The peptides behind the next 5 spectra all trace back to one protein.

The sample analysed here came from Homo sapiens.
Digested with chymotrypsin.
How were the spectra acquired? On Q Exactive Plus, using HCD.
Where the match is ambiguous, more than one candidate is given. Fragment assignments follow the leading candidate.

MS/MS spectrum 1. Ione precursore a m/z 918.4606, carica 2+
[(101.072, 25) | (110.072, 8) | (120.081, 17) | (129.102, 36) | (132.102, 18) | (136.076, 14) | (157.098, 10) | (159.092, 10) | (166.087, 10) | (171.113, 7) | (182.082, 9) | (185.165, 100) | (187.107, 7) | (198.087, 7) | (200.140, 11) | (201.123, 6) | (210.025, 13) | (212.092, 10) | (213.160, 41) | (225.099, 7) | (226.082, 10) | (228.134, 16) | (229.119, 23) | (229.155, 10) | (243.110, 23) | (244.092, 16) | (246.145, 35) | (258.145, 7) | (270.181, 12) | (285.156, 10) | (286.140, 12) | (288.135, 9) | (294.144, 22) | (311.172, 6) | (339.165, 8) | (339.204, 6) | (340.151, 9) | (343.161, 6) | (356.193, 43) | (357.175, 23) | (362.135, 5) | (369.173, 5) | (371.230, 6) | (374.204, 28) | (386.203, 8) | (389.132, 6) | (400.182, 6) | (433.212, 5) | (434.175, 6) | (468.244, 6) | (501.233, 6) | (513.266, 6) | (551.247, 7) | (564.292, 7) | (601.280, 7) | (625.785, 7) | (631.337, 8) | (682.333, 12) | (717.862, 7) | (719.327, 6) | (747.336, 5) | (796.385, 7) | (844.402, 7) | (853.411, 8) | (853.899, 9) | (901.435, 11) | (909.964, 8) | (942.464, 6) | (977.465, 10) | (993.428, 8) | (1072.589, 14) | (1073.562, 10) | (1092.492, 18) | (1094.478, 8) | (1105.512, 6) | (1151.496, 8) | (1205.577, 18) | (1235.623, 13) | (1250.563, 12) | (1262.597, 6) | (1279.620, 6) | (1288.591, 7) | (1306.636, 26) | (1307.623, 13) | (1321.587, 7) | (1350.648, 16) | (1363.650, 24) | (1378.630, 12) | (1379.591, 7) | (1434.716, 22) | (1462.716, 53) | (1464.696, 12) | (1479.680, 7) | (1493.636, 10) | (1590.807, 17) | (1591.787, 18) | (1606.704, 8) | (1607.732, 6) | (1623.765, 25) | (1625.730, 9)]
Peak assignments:
132.102 → y1
246.145 → y2
374.204 → y3
631.337 → y6
1072.589 → y10
1235.623 → y11
1350.648 → y12
1479.680 → y13
1623.765 → y15
213.160 → b2
270.181 → b3
601.280 → b6
977.465 → b9
1092.492 → b10
1205.577 → b11
1306.636 → b12
1363.650 → b13
682.333 → b13^2
1462.716 → b14
1590.807 → b15
228.134 → y2-H2O
229.119 → y2-NH3
356.193 → y3-H2O
357.175 → y3-NH3
513.266 → y5-NH3
1606.704 → y15-NH3
853.411 → y16-NH3^2
339.204 → b4-H2O
468.244 → b5-H2O
844.402 → b16-NH3^2
185.165 → a2
1434.716 → a14
909.964 → p-NH3^2
129.102 → internal-VG-CO
157.098 → internal-VG
243.110 → internal-QN
258.145 → internal-TGV
285.156 → internal-GVQ
371.230 → internal-LTGV
386.203 → internal-TGVQ
389.132 → internal-GSED
101.072 → imm Q
136.076 → imm Y
Leading candidate: LVGSEDYGRDLTGVQNL, confident, 99%

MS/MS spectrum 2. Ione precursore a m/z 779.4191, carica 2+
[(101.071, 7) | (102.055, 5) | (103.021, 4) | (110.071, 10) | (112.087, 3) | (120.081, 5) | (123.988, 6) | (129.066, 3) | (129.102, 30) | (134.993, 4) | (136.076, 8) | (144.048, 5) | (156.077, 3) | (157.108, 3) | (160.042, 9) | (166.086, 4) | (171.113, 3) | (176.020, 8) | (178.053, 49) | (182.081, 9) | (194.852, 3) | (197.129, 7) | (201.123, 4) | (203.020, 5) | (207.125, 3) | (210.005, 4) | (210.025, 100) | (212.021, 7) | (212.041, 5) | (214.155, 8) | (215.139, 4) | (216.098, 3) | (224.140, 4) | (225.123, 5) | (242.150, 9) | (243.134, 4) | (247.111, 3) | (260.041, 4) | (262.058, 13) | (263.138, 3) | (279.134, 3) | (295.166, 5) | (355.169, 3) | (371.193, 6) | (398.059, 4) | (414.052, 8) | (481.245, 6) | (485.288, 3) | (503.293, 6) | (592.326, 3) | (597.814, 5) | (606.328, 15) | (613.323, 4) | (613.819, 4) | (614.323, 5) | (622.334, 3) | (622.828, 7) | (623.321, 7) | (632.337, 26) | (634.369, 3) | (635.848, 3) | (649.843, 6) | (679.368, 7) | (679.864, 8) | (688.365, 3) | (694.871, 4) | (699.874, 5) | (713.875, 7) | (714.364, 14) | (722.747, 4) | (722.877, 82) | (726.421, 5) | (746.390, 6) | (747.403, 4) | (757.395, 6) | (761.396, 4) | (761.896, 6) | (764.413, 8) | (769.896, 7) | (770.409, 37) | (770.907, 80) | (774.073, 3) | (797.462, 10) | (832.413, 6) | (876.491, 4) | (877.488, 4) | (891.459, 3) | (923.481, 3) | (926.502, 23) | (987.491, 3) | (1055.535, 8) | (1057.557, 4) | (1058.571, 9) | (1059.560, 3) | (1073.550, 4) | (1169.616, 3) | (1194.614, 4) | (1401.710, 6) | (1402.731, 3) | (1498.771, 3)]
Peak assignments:
503.293 → y4
632.337 → y5
832.413 → y7
1073.550 → y9
1401.710 → y12
485.288 → b4
726.421 → b6
797.462 → b7
926.502 → b8
1055.535 → b9
606.328 → b10^2
649.843 → b11^2
713.875 → b12^2
242.150 → y2-H2O
243.134 → y2-NH3
614.323 → y5-H2O
1194.614 → b10-NH3
597.814 → b10-NH3^2
770.409 → p-H2O^2
770.907 → p-NH3^2
101.071 → imm Q
102.055 → imm E
112.087 → imm R-NH3
Leading candidate: RSLQQLAEERSQL, confident, 99%

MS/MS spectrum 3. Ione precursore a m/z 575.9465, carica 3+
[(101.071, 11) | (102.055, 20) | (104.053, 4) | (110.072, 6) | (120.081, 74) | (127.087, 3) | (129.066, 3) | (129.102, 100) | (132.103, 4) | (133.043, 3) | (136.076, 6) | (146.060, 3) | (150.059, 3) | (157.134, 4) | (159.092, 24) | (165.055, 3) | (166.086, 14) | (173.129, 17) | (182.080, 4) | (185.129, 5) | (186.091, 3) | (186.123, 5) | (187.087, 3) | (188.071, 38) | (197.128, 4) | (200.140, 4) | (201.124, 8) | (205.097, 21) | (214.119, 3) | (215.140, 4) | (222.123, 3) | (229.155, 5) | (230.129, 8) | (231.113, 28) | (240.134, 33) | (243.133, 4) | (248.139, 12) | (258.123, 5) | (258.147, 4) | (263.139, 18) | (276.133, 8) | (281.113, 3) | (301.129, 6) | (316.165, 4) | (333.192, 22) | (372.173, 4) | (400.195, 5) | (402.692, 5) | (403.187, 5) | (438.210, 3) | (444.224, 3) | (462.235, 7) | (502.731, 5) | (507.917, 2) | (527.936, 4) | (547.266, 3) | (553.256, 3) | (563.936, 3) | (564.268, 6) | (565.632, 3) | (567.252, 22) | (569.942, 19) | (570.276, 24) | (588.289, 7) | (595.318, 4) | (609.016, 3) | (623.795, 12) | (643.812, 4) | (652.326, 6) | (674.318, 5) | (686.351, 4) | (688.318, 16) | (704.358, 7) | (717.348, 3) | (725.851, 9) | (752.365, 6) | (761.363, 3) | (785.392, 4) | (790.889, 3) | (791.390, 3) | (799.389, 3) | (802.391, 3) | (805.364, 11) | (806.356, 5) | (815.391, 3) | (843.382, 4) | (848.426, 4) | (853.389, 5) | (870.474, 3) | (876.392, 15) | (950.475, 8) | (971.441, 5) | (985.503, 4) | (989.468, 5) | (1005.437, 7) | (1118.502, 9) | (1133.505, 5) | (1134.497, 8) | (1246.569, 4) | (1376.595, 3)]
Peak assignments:
205.097 → y1
333.192 → y2
462.235 → y3
704.358 → y5
588.289 → y9^2
652.326 → y10^2
725.851 → y11^2
799.389 → y12^2
276.133 → b2
761.363 → b12^2
187.087 → y1-H2O
316.165 → y2-NH3
444.224 → y3-H2O
686.351 → y5-H2O
815.391 → y6-H2O
643.812 → y10-NH3^2
717.348 → y11-NH3^2
258.123 → b2-H2O
805.364 → b6-NH3
402.692 → b6-H2O^2
403.187 → b6-NH3^2
876.392 → b7-NH3
438.210 → b7-H2O^2
1005.437 → b8-NH3
502.731 → b8-H2O^2
1133.505 → b9-H2O
1134.497 → b9-NH3
567.252 → b9-H2O^2
1246.569 → b10-H2O
623.795 → b10-H2O^2
1376.595 → b11-NH3
688.318 → b11-H2O^2
752.365 → b12-H2O^2
101.071 → a1
248.139 → a2
569.942 → p-H2O^3
570.276 → p-NH3^3
215.140 → internal-EL-CO
240.134 → internal-EK-H2O
243.133 → internal-EL
258.147 → internal-EK
400.195 → internal-QRD
102.055 → imm E
120.081 → imm F
159.092 → imm W
Leading candidate: QFFQRDAEELEKW, confident, 99%

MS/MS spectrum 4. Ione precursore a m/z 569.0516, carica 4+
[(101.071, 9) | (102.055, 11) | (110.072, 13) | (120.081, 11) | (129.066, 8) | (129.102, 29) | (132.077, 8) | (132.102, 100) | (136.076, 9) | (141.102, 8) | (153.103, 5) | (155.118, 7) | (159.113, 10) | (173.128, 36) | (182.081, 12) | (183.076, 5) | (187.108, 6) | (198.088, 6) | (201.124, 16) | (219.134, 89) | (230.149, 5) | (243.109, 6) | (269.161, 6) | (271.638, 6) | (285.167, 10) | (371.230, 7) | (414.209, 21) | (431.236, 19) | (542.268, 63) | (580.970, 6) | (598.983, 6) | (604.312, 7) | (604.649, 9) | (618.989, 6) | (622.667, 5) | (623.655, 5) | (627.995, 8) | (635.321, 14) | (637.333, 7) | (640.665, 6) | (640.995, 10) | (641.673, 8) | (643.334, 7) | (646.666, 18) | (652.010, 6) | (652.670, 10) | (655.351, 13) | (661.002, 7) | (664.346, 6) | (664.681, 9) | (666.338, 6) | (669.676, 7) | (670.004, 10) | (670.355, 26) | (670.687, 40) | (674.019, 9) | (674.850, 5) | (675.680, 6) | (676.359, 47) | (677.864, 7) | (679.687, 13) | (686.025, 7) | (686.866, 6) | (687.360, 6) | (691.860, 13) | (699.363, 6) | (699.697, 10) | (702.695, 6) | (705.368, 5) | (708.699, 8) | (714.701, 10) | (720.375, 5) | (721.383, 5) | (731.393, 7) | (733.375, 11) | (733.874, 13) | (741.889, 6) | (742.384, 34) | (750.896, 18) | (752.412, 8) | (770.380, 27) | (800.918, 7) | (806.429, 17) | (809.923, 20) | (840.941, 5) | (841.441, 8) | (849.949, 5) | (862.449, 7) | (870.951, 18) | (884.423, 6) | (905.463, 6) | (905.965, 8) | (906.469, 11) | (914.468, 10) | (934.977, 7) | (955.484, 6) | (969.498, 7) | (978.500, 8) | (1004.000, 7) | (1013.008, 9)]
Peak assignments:
132.102 → y1
219.134 → y2
752.412 → y14^2
809.923 → y15^2
285.167 → b2
414.209 → b3
542.268 → b4
271.638 → b4^2
655.351 → b5
770.380 → b6
884.423 → b7
635.321 → b10^2
691.860 → b11^2
742.384 → b12^2
806.429 → b13^2
870.951 → b14^2
580.970 → b14^3
906.469 → b15^2
604.649 → b15^3
934.977 → b16^2
623.655 → b16^3
978.500 → b17^2
652.670 → b17^3
714.701 → b19^3
201.124 → y2-H2O
800.918 → y15-H2O^2
733.375 → b12-H2O^2
733.874 → b12-NH3^2
969.498 → b17-H2O^2
129.066 → internal-AG
159.113 → internal-SV-CO
187.108 → internal-SV
230.149 → internal-TK
243.109 → internal-NQ
101.071 → imm Q
102.055 → imm E
Leading candidate: RQEQIDNQTRITKEAGSVSL, confident, 99%

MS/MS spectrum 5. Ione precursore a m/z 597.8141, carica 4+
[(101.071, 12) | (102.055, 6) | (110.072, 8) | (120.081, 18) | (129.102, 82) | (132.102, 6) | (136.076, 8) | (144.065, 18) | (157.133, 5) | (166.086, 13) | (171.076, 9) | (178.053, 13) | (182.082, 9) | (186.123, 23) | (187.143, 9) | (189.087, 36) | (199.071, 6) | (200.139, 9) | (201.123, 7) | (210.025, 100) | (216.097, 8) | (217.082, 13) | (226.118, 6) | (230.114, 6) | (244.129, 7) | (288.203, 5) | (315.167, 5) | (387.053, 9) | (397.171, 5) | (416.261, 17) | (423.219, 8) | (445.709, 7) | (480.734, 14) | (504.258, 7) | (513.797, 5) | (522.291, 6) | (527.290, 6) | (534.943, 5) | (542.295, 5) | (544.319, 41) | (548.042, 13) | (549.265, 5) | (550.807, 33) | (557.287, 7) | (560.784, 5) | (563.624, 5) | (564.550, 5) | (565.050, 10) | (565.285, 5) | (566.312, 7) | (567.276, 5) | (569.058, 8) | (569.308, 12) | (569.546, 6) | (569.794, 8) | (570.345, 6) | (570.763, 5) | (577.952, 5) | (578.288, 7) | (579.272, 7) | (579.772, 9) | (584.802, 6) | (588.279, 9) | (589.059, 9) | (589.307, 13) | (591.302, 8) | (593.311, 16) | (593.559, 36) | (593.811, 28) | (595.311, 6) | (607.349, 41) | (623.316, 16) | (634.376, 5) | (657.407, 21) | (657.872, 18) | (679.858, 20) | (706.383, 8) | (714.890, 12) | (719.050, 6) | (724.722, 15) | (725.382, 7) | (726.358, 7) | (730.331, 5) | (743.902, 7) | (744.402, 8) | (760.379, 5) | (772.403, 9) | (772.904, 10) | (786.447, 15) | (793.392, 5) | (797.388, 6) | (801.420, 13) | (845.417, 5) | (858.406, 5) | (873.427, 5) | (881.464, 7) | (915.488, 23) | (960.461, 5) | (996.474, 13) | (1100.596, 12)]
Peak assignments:
132.102 → y1
288.203 → y2
416.261 → y3
544.319 → y4
657.407 → y5
786.447 → y6
915.488 → y7
522.291 → y8^2
1100.596 → y9
550.807 → y9^2
607.349 → y10^2
657.872 → y11^2
714.890 → y12^2
772.403 → y13^2
873.427 → y15^2
724.722 → y19^3
569.058 → y20^4
217.082 → b2
423.219 → b8^2
960.461 → b9
480.734 → b9^2
588.279 → b11^2
534.943 → b15^3
577.952 → b16^3
527.290 → y4-NH3
542.295 → y9-NH3^2
706.383 → y12-NH3^2
199.071 → b2-H2O
579.272 → b11-H2O^2
579.772 → b11-NH3^2
793.392 → b15-NH3^2
189.087 → a2
593.311 → p-H2O^4
593.559 → p-NH3^4
315.167 → internal-GKE
101.071 → imm Q
102.055 → imm E
569.308 → y20^4 isotope
578.288 → b16^3 isotope
593.811 → p-NH3^4 isotope
772.904 → y13^2 isotope
Leading candidate: DTGKKLSDDNTIGKEEIQQRL, confident, 99%

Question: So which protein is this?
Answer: Spectrin alpha chain, non-erythrocytic 1 (SPTAN1, Q13813).